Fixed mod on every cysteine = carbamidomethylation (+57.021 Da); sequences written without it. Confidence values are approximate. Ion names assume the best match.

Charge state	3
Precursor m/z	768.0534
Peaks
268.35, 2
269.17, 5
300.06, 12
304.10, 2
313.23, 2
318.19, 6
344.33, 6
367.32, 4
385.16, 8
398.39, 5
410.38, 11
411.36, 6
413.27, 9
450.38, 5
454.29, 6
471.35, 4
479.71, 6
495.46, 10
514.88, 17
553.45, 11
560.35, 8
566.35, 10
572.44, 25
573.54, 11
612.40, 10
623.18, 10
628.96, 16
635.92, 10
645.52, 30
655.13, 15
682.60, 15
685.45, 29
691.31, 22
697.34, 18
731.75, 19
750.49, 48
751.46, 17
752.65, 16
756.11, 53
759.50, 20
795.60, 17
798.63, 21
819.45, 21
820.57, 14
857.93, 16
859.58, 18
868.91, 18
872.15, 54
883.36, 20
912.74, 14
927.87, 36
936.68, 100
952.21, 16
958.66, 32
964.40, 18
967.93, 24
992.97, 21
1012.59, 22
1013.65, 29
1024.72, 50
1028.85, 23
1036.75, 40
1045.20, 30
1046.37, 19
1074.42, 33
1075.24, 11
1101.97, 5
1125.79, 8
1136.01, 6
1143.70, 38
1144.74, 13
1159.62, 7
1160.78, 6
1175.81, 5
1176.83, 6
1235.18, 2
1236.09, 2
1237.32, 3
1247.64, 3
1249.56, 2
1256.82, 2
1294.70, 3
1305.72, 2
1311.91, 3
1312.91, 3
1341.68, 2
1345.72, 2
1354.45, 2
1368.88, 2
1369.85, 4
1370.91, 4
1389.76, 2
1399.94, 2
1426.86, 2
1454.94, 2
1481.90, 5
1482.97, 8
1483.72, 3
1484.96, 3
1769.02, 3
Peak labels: no ion series assigned
ID: unidentified
Precursor neutral mass: 2301.138 Da

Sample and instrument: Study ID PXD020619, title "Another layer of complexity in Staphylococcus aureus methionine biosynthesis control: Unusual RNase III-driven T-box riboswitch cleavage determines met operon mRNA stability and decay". Sample organism: Staphylococcus aureus subsp. aureus str. Newman. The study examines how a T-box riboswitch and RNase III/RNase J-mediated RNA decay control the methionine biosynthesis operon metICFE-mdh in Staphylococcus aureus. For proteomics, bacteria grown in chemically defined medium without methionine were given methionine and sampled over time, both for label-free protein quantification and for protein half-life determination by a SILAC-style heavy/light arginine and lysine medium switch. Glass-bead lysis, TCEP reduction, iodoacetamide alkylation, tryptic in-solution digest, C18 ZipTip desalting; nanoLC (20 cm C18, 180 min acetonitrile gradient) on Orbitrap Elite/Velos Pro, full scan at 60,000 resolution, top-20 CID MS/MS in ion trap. Conditions of this sample: strain: Newman; material: cells; medium: chemically defined medium without methionine; treatment: methionine addition after methionine deprivation; dose: 10 mM methionine. The sample was digested using trypsin. The fragment scans are low resolution (about ±0.5 m/z).